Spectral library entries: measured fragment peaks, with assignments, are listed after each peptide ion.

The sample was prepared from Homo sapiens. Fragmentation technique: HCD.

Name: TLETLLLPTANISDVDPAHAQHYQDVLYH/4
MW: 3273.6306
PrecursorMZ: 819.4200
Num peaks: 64
101.072 114 immonium Q
110.072 422 immonium H
120.081 252
136.076 206 immonium Y
147.113 92
156.077 841 y1
171.113 192 PT-CO internal
175.119 94
181.098 130 PT-H2O internal
187.145 999 a2
197.129 103 b2-H2O
199.108 158 PT internal
199.181 188 LL-CO internal
201.124 87 IS internal
213.088 205 DP internal
215.140 664 b2
227.177 183 LL internal
243.135 99 LE internal
252.135 105 PTA-H2O internal
270.145 100 PTA internal
284.125 94 DPA internal
319.142 391 y2
326.173 245 b3-H2O
328.226 169 TLL internal
344.183 276 b3
384.188 262 PTAN internal
411.262 100
427.222 200 b4-H2O
432.227 142 y3
439.257 102
445.230 102 b4
457.265 111 LETL internal
480.245 102
497.273 156 PTANI internal
522.298 139
530.318 122 a5
531.297 110 y4
540.306 216 b5-H2O
558.318 114 b5
653.389 204 b6-H2O
671.400 123 b6
789.877 491 y13++
790.382 554 y13++ 13C
825.387 87
831.064 204 y22+++
831.397 547 y22+++ 13C
869.090 103
869.424 236
895.514 114
896.918 123 y15++
913.435 157
954.940 114
981.447 96
997.960 306 y17++
998.457 538 y17++ 13C
1054.991 103
1066.632 98
1067.652 271
1087.512 136
1111.504 85
1112.025 152
1147.524 112
1246.598 204
1247.083 217
Estimated confidence: very high

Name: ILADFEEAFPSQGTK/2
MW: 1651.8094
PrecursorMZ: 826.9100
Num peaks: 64
120.081 103 immonium F
129.103 999 y1-H2O
136.076 44
147.113 31 y1
175.119 102
183.150 144
199.181 304 a2
208.976 44
211.144 47
227.176 239 b2
235.075 33
272.107 103
277.118 41
284.124 44
294.952 27
300.156 40 LAD internal
305.180 46 y3
334.142 53 ADF internal
355.162 47
433.244 29 y4
447.227 34 LADF internal
527.283 34
547.172 96
594.312 45
601.814 194
613.726 28
617.327 643 y6
633.860 52
659.347 362
665.862 111
713.382 52
729.866 36
751.356 45
758.416 164
764.394 209 y7
776.341 29
788.826 46
789.326 101
789.816 42
794.368 128
794.872 150
835.423 115 y8
836.439 47
841.457 55
842.447 28
906.456 33
928.489 172
964.470 220 y9
976.494 128
992.493 191
995.471 29
1071.618 122
1072.607 105
1093.531 163 y10
1095.527 34
1106.573 36
1138.622 419
1164.075 32
1186.622 168
1202.622 424
1240.583 137 y11
1355.617 120 y12
1426.655 104 y13
1427.651 114 y13 13C
Estimated confidence: high

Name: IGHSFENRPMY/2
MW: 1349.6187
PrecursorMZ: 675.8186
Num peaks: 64
110.072 487 immonium H
110.079 22
138.067 15
167.094 68 GH-CO internal
178.062 19
179.094 16
195.089 199 GH internal
201.107 23 PM-CO internal
207.115 17
225.100 128 HS internal
229.103 35 PM internal
234.101 16
254.127 16
264.110 57 GHS-H2O internal
264.185 17
282.122 62 GHS internal
290.002 15
290.163 83 b3-H2O
308.174 232 b3
313.123 19 y2
367.211 15 a4
377.195 18 b4-H2O
395.207 92 b4
410.178 69 y3
471.237 21 b8++
473.537 17
492.504 19
496.272 20
503.784 15
509.240 20
514.281 22
520.771 17
547.271 21 FENR internal
549.248 17 y4-NH3
566.284 28 y4
581.762 385 y9-H2O++
585.283 37 b10++
590.768 545 y9++
601.759 229
610.273 132 y10-H2O++
619.277 219 y10++
619.786 31
634.302 78
657.803 21
666.816 212 p-H2O++
680.322 209 y5
793.371 21
809.369 222 y6
810.384 53
828.385 22
880.408 24
881.414 25
941.461 24 b8
956.437 491 y7
1025.466 58 y8-H2O
1026.454 23 y8-NH3
1043.468 999 y8
1053.455 63
1055.481 20
1141.592 21
1180.542 24 y9
1202.801 24
1237.555 33 y10
1330.749 22
Estimated confidence: very high

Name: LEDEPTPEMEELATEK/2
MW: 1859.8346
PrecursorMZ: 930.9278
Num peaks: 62
121.331 17
124.617 20
129.102 23 y1-H2O
130.085 18 y1-NH3
147.113 47 y1
149.101 21
171.113 129 PT-CO internal
175.120 34
199.108 169 PT internal
209.091 31 EP-H2O internal
215.124 28
215.140 458 a2
217.083 40 ED-CO internal
227.068 42 ED-H2O internal
227.103 58 EP internal
243.134 497 b2
245.077 350 ED internal
252.697 25
258.146 25 y2-H2O
294.953 68
297.731 27
304.604 29
340.150 35 b3-H2O
342.132 40 DEP internal
350.983 234
352.979 60
358.162 673 b3
372.224 41
374.118 38 EDE internal
377.204 162 y3
414.185 31
424.165 36
431.939 41
443.176 38 DEPT internal
448.242 58 y4
459.207 146 a4
487.205 316 b4
496.989 57
509.993 260
514.807 32
539.006 40
556.253 51
561.324 51 y5
588.776 410 y10++
590.899 58
602.995 41
639.803 43
678.826 56 y12-H2O++
685.294 57
687.827 181 y12++
690.365 43 y6
724.976 45
800.349 44
819.410 113 y7
950.447 39 y8
1079.490 43 y9
1176.551 999 y10
1277.595 138 y11
1356.632 61 y12-H2O
1374.649 961 y12
1618.721 51 y14
1619.721 59 y14 13C
Estimated confidence: very high

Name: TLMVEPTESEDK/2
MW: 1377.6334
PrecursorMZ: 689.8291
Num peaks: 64
101.072 73
102.056 62 immonium E
104.054 124 immonium M
110.072 67
120.081 19
129.103 83 y1-H2O
130.050 20
130.087 45 y1-NH3
136.077 77
143.118 43
147.077 67
147.114 75 y1
158.092 27
169.135 41
175.120 77
185.166 166
186.088 46
187.145 999 a2
199.071 19 ES-H2O internal
199.108 20 PT internal
203.122 236 MV-CO internal
209.093 18
213.161 56
215.140 785 b2
217.083 18 ES internal
217.136 17 LM-CO internal
229.119 49 VE internal
231.097 40 TE internal
231.117 177 MV internal
245.133 39 LM internal
262.142 26 y2
301.160 110
310.142 22
327.203 20
346.181 239 b3
360.159 54 MVE internal
373.173 17 y3-H2O
385.220 17
403.182 58 y7++
413.188 23
417.254 22 a4
439.180 17
445.251 21 b4
478.217 145 y4
535.236 21
544.226 26 PTESE internal
605.287 105
607.260 58 y5
637.288 186
659.256 80 PTESED internal
681.293 20
708.303 46 y6
738.289 44
769.352 19
787.351 27 y7-H2O
805.361 719 y7
884.386 90
885.411 49
916.390 185 y8-H2O
934.402 336 y8
955.413 45
1033.474 331 y9
1069.469 112
1164.518 341 y10
Estimated confidence: very high